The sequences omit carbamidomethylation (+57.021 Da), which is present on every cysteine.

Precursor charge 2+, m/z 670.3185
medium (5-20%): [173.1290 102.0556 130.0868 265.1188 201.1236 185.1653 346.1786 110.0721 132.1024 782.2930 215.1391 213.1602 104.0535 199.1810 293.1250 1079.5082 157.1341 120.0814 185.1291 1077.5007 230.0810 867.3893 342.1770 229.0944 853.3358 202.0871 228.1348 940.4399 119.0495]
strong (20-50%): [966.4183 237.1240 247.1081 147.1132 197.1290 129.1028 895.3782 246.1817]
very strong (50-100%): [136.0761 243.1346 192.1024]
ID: LEDHDDGLALEI (confidence 90%)
Modified residues: none | Formula: C57H90N14O23 | Calculated monoisotopic mass: 1338.6303 Da | Error: -5.9 ppm | Intensity explained: 27% | Bond coverage: 6 of 11 | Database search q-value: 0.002 | Protein: Haptoglobin-like protein (s-oat, Q98983) | Protein positions: 211-222 | Specificity: one end was not made by the enzyme
Peak labels:
- 132.1024: y1
- 243.1346: b2
- 782.2930: b7
- 895.3782: b8
- 966.4183: b9
- 1079.5082: b10
- 215.1391: a2
- 867.3893: a8
- 102.0556: Imm-E
- 110.0721: Imm-H

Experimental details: Sample conditions: organism: Leucoraja erinacea (little skate); material: ampullae of Lorenzini hydrogel; extract: tryptic digest, MCX solid phase extraction. The proteins had been digested by trypsin. MS/MS fragmentation: HCD.